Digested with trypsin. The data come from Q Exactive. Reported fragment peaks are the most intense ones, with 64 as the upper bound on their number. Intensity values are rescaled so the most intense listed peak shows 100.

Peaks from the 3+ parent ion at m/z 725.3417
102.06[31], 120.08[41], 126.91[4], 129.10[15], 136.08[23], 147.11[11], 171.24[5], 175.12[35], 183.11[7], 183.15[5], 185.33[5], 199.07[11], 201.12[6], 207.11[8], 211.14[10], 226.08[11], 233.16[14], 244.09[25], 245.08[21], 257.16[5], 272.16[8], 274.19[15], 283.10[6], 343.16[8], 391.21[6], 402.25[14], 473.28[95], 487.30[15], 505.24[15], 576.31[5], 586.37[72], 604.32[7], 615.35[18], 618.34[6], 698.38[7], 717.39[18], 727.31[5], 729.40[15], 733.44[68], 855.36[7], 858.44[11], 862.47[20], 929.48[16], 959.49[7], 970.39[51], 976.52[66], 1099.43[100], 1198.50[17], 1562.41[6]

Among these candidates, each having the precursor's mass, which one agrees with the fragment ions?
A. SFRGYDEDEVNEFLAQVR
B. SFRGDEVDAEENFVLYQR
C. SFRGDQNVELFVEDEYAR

A - SFRGYDEDEVNEFLAQVR.

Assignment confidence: 0.99
Fragment annotation:
b9	1099.43
y4	473.28
y5	586.37
y6	733.44
y8	976.52
b8	970.39
Imm-F	120.08
y1	175.12
Imm-E	102.06
internal NE	244.09
Imm-Y	136.08
internal DE	245.08
y7	862.47
b10	1198.50
y2	274.19
y3	402.25
internal NE-H2O	226.08
internal EVN	343.16
a2	207.11
y8-NH3	959.49
b7	855.36
b3	391.21
y2-NH3	257.16